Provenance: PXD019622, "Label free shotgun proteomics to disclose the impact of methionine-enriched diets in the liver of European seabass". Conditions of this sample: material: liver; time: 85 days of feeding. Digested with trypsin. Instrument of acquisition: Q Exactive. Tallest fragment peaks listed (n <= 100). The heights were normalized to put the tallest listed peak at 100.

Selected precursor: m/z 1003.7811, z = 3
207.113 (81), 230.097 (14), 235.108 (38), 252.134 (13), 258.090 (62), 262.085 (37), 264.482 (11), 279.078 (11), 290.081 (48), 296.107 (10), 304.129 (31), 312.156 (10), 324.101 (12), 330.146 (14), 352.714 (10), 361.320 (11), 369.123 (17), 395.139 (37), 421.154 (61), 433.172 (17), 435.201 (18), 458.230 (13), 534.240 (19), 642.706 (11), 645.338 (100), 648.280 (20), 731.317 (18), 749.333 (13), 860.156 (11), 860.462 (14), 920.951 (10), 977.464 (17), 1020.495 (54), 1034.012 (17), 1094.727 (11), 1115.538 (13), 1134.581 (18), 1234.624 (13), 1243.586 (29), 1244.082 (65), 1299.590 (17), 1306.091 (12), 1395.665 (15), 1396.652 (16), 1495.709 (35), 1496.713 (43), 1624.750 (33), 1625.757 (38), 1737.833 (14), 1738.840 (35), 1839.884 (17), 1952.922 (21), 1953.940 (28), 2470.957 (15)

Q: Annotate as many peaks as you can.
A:
435.201	y3 +MER
645.338	y5 +PI
860.462	y7 +SK
1020.495	y8 +C(cam)
1234.624	y10 +TI
1495.709	y12 +TC(cam)
1624.750	y13 +E
1737.833	y14 +L
1952.922	y16 +NT
1243.586	y20++
235.108	b2 +AY
395.139	b3 +C(cam)
1299.590	y21-NH3++
207.113	a2
421.154	internal-PC(cam)Y
534.240	internal-PC(cam)YI
648.280	internal-PC(cam)YIN
749.333	internal-PC(cam)YINT
1244.082	y20++ 13C
1496.713	y12 13C
1625.757	y13 13C
1953.940	y16 13C

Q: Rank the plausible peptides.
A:
1) AYC(cam)EPC(cam)YINTLETC(cam)TIC(cam)SKPIMER - 0.99

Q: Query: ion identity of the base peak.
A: mz=645.338; ion=y5; description=the last 5 residues (PIMER), charge 1+